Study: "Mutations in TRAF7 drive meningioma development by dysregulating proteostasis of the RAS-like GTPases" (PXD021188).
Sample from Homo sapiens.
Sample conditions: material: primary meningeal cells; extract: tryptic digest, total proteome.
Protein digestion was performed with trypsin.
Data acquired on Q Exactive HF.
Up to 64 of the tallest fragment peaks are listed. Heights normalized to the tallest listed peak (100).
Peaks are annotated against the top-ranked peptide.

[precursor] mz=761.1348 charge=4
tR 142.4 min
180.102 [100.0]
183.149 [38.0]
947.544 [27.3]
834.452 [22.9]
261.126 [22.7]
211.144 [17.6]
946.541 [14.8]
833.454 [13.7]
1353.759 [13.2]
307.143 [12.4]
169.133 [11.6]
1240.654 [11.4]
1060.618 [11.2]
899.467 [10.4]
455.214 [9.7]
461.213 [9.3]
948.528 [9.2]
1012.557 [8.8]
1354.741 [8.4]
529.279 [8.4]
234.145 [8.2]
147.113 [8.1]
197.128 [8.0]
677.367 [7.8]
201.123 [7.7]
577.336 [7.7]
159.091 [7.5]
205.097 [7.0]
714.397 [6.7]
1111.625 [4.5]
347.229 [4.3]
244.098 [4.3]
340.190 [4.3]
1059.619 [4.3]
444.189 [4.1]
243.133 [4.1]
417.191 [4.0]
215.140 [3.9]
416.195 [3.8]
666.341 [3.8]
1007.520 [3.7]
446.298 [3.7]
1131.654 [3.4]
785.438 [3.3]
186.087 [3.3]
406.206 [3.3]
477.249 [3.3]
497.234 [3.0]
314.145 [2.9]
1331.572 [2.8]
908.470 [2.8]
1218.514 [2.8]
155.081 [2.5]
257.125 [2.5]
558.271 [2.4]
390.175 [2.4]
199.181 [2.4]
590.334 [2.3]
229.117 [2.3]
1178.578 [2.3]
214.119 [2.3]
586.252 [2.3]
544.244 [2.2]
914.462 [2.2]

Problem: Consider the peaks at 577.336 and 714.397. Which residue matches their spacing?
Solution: Peak-to-peak difference 137.061; matches histidine (H), residue mass 137.059.

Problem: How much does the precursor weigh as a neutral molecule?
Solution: From (m/z − 1.00728) × 4 we get 3040.510 Da.

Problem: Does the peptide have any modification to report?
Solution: Yes, as follows: oxidation on M2.

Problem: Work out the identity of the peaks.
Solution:
- 147.113: y1
- 197.128: b2-CH4SO
- 215.140: y4-NH3²⁺
- 234.145: y2
- 261.126: b2
- 347.229: y3
- 446.298: y4
- 455.214: int. PLED
- 577.336: y5
- 586.252: int. PLEDM
- 714.397: y6
- 785.438: y7
- 899.467: y8
- 1012.557: y9
- 1111.625: y10
- 1218.514: b10-H2O
- 1240.654: y11
- 1353.759: y12

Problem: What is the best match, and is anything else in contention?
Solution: IM[+15.9949]PLEDMNEFTTHILEVINAHMVLSK
Certainty: 98%

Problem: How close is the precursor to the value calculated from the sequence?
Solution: The deviation from the calculated m/z of 761.1341 is +1.0 ppm.

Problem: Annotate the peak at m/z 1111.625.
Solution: Peak at m/z 1111.625, assigned y10: the last 10 residues (VINAHMVLSK), charge 1+.